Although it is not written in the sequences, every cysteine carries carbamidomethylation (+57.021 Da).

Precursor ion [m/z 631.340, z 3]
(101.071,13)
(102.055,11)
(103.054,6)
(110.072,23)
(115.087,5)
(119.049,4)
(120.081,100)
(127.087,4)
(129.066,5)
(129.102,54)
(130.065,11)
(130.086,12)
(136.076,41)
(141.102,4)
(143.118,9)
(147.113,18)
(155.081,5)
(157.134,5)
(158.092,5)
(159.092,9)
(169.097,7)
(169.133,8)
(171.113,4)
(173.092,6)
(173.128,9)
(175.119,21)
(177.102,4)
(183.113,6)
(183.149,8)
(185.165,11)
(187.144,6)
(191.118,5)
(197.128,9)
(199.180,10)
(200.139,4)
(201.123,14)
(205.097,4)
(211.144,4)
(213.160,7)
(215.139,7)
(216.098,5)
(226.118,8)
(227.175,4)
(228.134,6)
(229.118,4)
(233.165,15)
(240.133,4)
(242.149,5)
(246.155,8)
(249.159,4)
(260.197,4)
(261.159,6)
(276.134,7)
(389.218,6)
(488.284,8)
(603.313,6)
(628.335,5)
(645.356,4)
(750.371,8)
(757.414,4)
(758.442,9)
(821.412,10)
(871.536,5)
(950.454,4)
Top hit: QGKLPVTAFEAFDLEAR (fairly high, 85%) or TADKVELGDSDLKIM(+15.99)LK (very low, 10%)
Different peptides fit this precursor.
Modified residues: none | Backbone bonds with an ion: 7 of 16 | Source protein: Kelch domain-containing protein 8B (KLHDC8B, Q8IXV7) | Order not shown by the fragments: Q1-F9, L14-E15
Annotated peaks (top candidate):
(101.071,13) a_1
(102.055,11) immonium E
(103.054,6) unassigned
(110.072,23) unassigned
(115.087,5) unassigned
(119.049,4) unassigned
(120.081,100) immonium F
(127.087,4) unassigned
(129.066,5) unassigned
(129.102,54) unassigned
(130.065,11) unassigned
(130.086,12) unassigned
(136.076,41) unassigned
(141.102,4) unassigned
(143.118,9) unassigned
(147.113,18) unassigned
(155.081,5) unassigned
(157.134,5) unassigned
(158.092,5) a_2
(159.092,9) unassigned
(169.097,7) unassigned
(169.133,8) unassigned
(171.113,4) unassigned
(173.092,6) unassigned
(173.128,9) unassigned
(175.119,21) y_1
(177.102,4) unassigned
(183.113,6) unassigned
(183.149,8) unassigned
(185.165,11) unassigned
(187.144,6) unassigned
(191.118,5) unassigned
(197.128,9) unassigned
(199.180,10) unassigned
(200.139,4) unassigned
(201.123,14) unassigned
(205.097,4) unassigned
(211.144,4) unassigned
(213.160,7) unassigned
(215.139,7) unassigned
(216.098,5) unassigned
(226.118,8) unassigned
(227.175,4) unassigned
(228.134,6) unassigned
(229.118,4) unassigned
(233.165,15) unassigned
(240.133,4) unassigned
(242.149,5) unassigned
(246.155,8) y_2
(249.159,4) unassigned
(260.197,4) unassigned
(261.159,6) unassigned
(276.134,7) unassigned
(389.218,6) unassigned
(488.284,8) y_4
(603.313,6) y_5
(628.335,5) unassigned
(645.356,4) b_12++
(750.371,8) y_6
(757.414,4) unassigned
(758.442,9) unassigned
(821.412,10) y_7
(871.536,5) unassigned
(950.454,4) y_8

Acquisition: Derived from Homo sapiens. Sample conditions: material: primary fibroblasts; treatment: untreated control; extract: cytoplasmic fraction; method: LC-MS/MS data-dependent, Q Exactive, label-free. Digestion of the proteins employed trypsin. The fragmentation method was HCD.